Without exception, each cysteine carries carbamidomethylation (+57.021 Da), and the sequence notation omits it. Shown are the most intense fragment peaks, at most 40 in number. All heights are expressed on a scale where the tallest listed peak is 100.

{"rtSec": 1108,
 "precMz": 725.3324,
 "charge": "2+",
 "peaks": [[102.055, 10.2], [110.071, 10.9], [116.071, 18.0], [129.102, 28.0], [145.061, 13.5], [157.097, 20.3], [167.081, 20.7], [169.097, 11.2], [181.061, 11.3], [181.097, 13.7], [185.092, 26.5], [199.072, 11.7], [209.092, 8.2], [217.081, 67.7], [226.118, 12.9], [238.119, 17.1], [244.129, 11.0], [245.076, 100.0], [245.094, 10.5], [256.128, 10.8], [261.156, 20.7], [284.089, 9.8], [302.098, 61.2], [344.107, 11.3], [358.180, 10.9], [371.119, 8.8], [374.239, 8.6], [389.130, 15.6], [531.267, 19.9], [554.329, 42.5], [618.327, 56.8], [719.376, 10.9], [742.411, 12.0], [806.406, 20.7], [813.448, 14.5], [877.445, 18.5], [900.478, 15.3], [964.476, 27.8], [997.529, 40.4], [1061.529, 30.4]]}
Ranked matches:
  DEGSPSASTPM(ox)INK 0.99
PTMs: oxidation on M11; Elemental formula: C58H96N16O25S; Mass error: +3.4 ppm; Protein: Volume-regulated anion channel subunit LRRC8D (LRRC8D, Q7L1W4); Location: 243-256; Protein's organism: Homo sapiens; Observed mass: 1448.650 Da
Annotated peaks:
* 261.156 = y2+
* 374.239 = y3+
* 618.327 = y5+
* 719.376 = y6+
* 806.406 = y7+
* 877.445 = y8+
* 964.476 = y9+
* 1061.529 = y10+
* 531.267 = y10++
* 245.076 = b2+
* 302.098 = b3+
* 389.130 = b4+
* 129.102 = y1-H2O+
* 244.129 = y2-NH3+
* 554.329 = y5-CH4SO+
* 742.411 = y7-CH4SO+
* 813.448 = y8-CH4SO+
* 900.478 = y9-CH4SO+
* 997.529 = y10-CH4SO+
* 284.089 = b3-H2O+
* 371.119 = b4-H2O+
* 217.081 = a2+
* 145.061 = internal GS
* 157.097 = internal SP-CO
* 167.081 = internal SP-H2O
* 185.092 = internal SP
* 238.119 = internal PSA-H2O
* 245.094 = internal PM(ox)
* 256.128 = internal PSA
* 358.180 = internal PM(ox)I
* 102.055 = immonium E

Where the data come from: The sample was prepared from Homo sapiens. Experimental condition: strain: EBV-transformed B-lymphoblastoid cell line; material: cells; medium: RPMI with 10% fetal calf serum; extract: HLA-DQ bound peptides, anti-DQ affinity purification and acid elution; method: nano-LC C18, Q Exactive data-dependent acquisition, positive mode. Which fragmentation method? HCD.